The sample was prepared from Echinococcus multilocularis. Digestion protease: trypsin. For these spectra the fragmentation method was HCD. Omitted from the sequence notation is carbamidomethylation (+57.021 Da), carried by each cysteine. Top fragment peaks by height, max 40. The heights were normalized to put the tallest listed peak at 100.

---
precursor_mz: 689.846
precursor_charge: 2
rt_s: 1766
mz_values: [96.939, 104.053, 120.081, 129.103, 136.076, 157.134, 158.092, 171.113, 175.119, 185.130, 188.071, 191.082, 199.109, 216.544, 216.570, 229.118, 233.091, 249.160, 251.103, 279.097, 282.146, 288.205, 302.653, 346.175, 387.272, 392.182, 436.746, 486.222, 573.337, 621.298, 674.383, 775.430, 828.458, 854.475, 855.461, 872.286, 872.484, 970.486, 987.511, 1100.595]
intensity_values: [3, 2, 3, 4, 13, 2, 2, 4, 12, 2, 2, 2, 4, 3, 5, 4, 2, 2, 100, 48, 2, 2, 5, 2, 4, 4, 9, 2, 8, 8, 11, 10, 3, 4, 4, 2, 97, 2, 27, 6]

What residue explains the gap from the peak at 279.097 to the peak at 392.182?
That is a gap of 113.085, so it matches leucine or isoleucine (L/I) (residue mass 113.084).

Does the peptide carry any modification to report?
No, none to report.

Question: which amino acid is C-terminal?
That is arginine (R).

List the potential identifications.
  DYIDPTTGEVLR (prob. 0.99)

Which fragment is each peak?
| m/z | ion |
|---|---|
| 175.119 | y(1) |
| 288.205 | y(2) |
| 387.272 | y(3) |
| 573.337 | y(5) |
| 674.383 | y(6) |
| 775.430 | y(7) |
| 872.484 | y(8) |
| 436.746 | y(8)(2+) |
| 987.511 | y(9) |
| 1100.595 | y(10) |
| 279.097 | b(2) |
| 392.182 | b(3) |
| 158.092 | y(1)-NH3 |
| 854.475 | y(8)-H2O |
| 855.461 | y(8)-NH3 |
| 970.486 | y(9)-NH3 |
| 251.103 | a(2) |
| 171.113 | int(PT-CO) |
| 199.109 | int(PT) |
| 229.118 | int(ID) |
| 486.222 | int(PTTGE) |
| 136.076 | imm. Y |

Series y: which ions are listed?
y1, y2, y3, y5, y6, y7, y8, y9 and y10.